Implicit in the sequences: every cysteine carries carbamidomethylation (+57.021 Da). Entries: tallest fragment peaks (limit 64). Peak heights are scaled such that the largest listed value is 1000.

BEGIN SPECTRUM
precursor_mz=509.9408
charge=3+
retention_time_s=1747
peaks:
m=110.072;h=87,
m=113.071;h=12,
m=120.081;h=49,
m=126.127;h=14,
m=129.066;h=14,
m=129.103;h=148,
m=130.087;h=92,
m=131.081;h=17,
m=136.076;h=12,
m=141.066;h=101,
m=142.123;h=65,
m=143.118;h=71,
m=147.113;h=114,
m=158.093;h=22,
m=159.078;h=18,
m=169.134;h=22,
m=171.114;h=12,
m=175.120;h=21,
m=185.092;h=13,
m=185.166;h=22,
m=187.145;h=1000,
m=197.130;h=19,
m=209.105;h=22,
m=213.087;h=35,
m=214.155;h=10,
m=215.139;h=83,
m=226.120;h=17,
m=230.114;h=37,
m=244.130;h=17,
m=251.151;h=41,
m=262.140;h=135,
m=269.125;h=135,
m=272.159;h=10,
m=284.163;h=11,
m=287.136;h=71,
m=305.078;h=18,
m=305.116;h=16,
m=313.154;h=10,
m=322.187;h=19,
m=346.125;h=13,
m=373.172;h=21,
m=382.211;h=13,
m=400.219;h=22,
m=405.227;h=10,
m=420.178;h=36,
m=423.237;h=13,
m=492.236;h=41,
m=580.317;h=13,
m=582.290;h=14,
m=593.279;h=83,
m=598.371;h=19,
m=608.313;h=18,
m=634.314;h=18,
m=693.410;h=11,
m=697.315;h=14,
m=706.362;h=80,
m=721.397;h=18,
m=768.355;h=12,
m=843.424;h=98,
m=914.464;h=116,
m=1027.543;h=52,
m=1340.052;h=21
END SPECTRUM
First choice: TLGTQLAHLTTEDK
Assignment confidence: confident
Modified residues: none | Theoretical neutral mass: 1526.7940 Da | Precursor error: +4.3 ppm | Protein match: Leukotriene A-4 hydrolase homolog (SMACR_09169, A0A8S9A0X3) | Location: 698-711 | Observed mass: 1526.801 Da
Fragment ions: a(2) (187.145), y(1)-H2O (129.103), y(2) (262.140), GTQ-H2O internal (269.125), y(8) (914.464), y(1) (147.113), GT-H2O internal (141.066), y(7) (843.424), y(1)-NH3 (130.087), imm H (110.072), y(5) (593.279), b(2) (215.139), y(6) (706.362), LG-CO internal (143.118), GTQ internal (287.136), y(9) (1027.543), HL internal (251.151), TQ internal (230.114), AH internal (209.105), LGTQ internal (400.219), y(3)-H2O (373.172), LAH internal (322.187), b(2)-H2O (197.130), GT internal (159.078), y(2)-H2O (244.130), GT-CO internal (131.081), AHLT internal (423.237), TED internal (346.125), LG internal (171.114), b(3) (272.159)

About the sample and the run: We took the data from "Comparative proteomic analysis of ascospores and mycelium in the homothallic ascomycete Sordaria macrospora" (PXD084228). organism=Sordaria macrospora. The sample: genotype: wild type; medium: SWG medium. Proteins were subjected to digestion with trypsin. Spectra were recorded on Q Exactive HF using HCD fragmentation.